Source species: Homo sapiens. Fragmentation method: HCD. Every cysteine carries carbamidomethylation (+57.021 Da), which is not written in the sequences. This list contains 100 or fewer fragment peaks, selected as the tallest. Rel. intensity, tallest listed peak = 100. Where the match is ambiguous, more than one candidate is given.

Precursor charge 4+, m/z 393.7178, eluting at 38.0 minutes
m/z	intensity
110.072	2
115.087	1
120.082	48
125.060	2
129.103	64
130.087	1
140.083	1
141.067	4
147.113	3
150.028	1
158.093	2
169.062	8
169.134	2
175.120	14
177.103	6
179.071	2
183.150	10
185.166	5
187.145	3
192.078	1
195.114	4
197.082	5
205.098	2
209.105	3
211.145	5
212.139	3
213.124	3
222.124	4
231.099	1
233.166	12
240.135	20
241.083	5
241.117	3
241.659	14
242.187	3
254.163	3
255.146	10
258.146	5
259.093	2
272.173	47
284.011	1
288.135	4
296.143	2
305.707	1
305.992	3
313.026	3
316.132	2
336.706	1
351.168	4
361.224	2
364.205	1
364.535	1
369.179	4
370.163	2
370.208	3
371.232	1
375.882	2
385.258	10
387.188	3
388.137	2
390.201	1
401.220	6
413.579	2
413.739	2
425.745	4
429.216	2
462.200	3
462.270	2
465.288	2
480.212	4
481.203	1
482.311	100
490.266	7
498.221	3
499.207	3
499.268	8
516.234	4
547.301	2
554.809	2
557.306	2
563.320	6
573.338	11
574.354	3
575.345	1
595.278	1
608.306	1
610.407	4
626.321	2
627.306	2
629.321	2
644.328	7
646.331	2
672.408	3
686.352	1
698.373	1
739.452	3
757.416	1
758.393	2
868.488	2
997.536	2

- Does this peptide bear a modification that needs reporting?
  Negative.

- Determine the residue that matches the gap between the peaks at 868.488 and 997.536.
  The observed gap, 129.048, agrees with the residue mass of glutamate (E), 129.043.

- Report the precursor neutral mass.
  Computed: 1570.842 Da. Method: (m/z − 1.00728) × 4.

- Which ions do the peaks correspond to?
  175.12 is y1 +R | 272.17 is y2 +P | 385.26 is y3 +L | 482.31 is y4 +P | 241.66 is y4 2+ | 610.41 is y5 +K | 305.71 is y5 2+ | 739.45 is y6 +E | 868.49 is y7 +E | 997.54 is y8 +E | 499.27 is y8 2+ | 563.32 is y9 2+ +K | 375.88 is y9 3+ | 413.58 is y10 3+ +I | 158.09 is y1-NH3 | 254.16 is y2-H2O | 255.15 is y2-NH3 | 465.29 is y4-NH3 | 361.22 is y6-H2O 2+ | 425.75 is y7-H2O 2+ | 490.27 is y8-H2O 2+ | 554.81 is y9-NH3 2+ | 169.06 is b2-H2O | 316.13 is b3-H2O | 429.22 is b4-H2O | 557.31 is b5-H2O | 686.35 is b6-H2O | 177.10 is int. GF-CO | 183.15 is int. PL-CO | 205.10 is int. GF | 211.15 is int. PL | 231.10 is int. EE-CO | 240.14 is int. KE-H2O | 241.08 is int. EE-H2O | 242.19 is int. IK | 258.15 is int. KE | 259.09 is int. EE | 369.18 is int. KEE-H2O | 371.23 is int. IKE | 387.19 is int. KEE | 388.14 is int. EEE | 516.23 is int. KEEE | 120.08 is imm. F

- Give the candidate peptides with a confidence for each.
  EGFIKEEEKPLPR
P(correct): 99%

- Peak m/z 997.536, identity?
  m/z 997.536 is assigned as y8, that is, the last 8 residues (EEEKPLPR), charge 1+.

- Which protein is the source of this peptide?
  Potassium voltage-gated channel subfamily A member 5 (KCNA5, P22460), residues 217 to 229.

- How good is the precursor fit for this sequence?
  Referenced to the computed m/z of 393.7162, the error is +4.2 ppm.